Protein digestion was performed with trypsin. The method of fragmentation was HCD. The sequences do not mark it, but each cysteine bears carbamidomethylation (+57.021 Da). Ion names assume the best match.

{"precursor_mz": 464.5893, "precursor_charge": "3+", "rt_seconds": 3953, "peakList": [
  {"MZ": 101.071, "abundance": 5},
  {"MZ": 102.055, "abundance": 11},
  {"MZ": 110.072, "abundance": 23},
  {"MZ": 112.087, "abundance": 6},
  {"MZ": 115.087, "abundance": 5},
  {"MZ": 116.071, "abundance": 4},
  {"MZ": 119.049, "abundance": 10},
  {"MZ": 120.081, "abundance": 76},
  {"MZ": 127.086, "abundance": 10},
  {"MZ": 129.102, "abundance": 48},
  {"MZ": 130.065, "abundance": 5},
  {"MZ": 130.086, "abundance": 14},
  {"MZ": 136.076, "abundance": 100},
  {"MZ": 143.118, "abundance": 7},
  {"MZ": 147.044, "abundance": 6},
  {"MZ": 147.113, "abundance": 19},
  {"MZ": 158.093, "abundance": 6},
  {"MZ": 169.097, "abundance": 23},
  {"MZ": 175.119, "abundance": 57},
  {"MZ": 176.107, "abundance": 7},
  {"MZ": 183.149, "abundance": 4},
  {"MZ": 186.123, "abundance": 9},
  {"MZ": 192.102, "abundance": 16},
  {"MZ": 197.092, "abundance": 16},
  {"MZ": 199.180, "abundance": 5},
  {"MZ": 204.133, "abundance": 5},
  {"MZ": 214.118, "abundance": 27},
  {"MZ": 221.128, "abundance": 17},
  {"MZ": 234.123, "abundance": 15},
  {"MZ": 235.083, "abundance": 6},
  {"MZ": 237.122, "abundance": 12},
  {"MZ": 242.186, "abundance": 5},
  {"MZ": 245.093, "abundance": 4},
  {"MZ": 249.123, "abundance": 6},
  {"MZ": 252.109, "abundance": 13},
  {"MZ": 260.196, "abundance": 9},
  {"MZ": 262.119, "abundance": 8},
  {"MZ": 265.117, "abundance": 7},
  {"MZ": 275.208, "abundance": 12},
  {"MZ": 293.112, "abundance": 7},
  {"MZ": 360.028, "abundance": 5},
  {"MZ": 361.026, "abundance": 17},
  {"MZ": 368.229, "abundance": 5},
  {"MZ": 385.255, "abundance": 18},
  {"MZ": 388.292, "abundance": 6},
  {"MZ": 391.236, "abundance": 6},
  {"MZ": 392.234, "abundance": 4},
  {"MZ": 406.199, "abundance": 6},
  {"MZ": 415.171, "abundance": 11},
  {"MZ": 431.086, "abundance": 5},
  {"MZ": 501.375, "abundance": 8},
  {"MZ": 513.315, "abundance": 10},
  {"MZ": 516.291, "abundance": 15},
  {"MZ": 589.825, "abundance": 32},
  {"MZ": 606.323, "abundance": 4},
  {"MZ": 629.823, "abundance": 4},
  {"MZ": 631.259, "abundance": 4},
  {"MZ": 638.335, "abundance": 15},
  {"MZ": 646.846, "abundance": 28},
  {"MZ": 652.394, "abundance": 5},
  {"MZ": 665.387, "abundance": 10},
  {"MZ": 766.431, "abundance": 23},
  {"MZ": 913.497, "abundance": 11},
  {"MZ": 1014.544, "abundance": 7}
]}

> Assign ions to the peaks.
175.119 [y1], 385.255 [y3], 513.315 [y4], 392.234 [y6^2], 516.291 [y8^2], 589.825 [y9^2], 646.846 [y10^2], 214.118 [b2], 158.093 [y1-NH3], 368.229 [y3-NH3], 652.394 [y5-NH3], 766.431 [y6-NH3], 913.497 [y7-NH3], 1014.544 [y8-NH3], 638.335 [y10-NH3^2], 197.092 [b2-NH3], 186.123 [a2], 221.128 [int FT-CO], 234.123 [int NF-CO], 249.123 [int FT], 262.119 [int NF], 101.071 [Imm-Q], 112.087 [Imm-R-NH3], 120.081 [Imm-F]

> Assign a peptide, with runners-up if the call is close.
VNFTFNRQPLR (0.99)